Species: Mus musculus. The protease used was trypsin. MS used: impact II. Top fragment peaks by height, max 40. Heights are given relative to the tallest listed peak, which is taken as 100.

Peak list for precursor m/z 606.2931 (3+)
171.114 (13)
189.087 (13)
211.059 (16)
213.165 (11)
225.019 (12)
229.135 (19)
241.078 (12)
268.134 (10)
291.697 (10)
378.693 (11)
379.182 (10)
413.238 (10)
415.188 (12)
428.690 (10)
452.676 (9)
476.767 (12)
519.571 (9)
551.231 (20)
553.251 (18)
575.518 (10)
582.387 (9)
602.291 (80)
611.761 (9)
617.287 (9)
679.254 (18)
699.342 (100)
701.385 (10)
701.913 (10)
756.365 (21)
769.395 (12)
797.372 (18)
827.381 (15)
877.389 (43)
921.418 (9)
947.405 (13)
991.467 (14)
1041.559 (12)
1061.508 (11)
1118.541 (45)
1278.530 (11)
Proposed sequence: GPP(ox)GPMGPP(ox)GLAGPPGESGR
Reliability: 25%
Precursor neutral mass: 1815.857 Da
Assignments:
- internal GL, 171.114
- b3, 268.134
- y8^2, 378.693
- b6, 553.251
- y6, 602.291
- y7, 699.342
- y8, 756.365
- b10, 877.389
- b12, 1061.508
- b13, 1118.541